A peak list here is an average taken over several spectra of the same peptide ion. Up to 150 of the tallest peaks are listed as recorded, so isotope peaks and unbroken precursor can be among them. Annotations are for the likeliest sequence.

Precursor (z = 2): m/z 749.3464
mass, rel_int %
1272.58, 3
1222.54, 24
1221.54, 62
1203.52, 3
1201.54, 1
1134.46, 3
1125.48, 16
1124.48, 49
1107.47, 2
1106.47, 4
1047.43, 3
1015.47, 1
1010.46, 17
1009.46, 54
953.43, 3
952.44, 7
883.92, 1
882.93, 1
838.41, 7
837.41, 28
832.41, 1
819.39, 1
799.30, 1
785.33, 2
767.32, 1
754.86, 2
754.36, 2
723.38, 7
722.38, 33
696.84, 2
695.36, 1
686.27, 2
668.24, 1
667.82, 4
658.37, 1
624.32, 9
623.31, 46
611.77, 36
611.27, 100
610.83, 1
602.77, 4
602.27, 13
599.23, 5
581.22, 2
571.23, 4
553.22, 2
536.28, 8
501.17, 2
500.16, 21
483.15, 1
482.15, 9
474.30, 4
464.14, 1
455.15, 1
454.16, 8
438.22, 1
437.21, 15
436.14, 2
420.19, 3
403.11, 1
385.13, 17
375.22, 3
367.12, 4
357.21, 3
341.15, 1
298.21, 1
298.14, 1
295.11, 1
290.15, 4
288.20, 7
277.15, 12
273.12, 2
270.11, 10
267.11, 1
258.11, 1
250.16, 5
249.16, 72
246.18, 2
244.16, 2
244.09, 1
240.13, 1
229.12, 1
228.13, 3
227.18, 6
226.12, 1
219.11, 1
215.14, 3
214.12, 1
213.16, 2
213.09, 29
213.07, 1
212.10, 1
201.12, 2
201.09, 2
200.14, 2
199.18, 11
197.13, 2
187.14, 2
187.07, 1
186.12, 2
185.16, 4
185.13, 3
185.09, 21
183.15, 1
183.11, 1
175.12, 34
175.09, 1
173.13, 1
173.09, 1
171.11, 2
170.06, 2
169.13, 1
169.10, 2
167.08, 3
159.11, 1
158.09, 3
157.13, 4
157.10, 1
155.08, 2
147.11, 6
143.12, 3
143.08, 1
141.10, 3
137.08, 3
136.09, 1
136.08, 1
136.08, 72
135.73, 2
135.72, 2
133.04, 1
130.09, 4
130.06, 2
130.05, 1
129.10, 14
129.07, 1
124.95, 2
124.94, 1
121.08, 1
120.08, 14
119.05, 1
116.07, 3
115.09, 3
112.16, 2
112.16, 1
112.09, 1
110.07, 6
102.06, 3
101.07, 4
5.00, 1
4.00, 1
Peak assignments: 112.09 -> imm(R-NH3); 120.08 -> imm(F); 121.08 -> imm(F) M+1; 136.08 -> imm(Y); 137.08 -> imm(Y) M+1; 158.09 -> y1-NH3; 175.12 -> y1; 185.09 -> int PD-CO; 213.09 -> int PD; 249.16 -> a2; 250.16 -> a2 M+1; 270.11 -> int PDG; 273.12 -> y2-NH3; 277.15 -> b2; 290.15 -> y2; 385.13 -> int PDGD; 403.11 -> int DGDD; 420.19 -> y3-NH3; 437.21 -> y3; 438.22 -> y3 M+1; 500.16 -> int PDGDD; 501.17 -> int PDGDD M+1; 536.28 -> y4; 599.23 -> int PDGDDV; 602.27 -> y11-H2O++; 602.77 -> y11-H2O++ M+1; 611.27 -> y11++; 611.77 -> y11++ M+1; 623.31 -> y5; 624.32 -> y5 M+1; 667.82 -> y12++; 722.38 -> y6; 723.38 -> y6 M+1; 819.39 -> y7-H2O; 837.41 -> y7; 838.41 -> y7 M+1; 952.44 -> y8; 953.43 -> y8 M+1; 1009.46 -> y9; 1010.46 -> y9 M+1; 1106.47 -> y10-H2O; 1107.47 -> y10-H2O M+1; 1124.48 -> y10; 1125.48 -> y10 M+1; 1203.52 -> y11-H2O; 1221.54 -> y11; 1222.54 -> y11 M+1
Candidates:
1. YLPDGDDVSVFDR 99%
Modifications: none | Elemental formula: C66H96N16O24 | Theoretical neutral mass: 1496.6783 Da | Backbone bonds with an ion: 12 of 12 | From protein: UPF0149 protein YgfB (ygfB, P0A8C4)

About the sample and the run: The sample analysed here came from Escherichia coli. Ion dissociation was performed by HCD.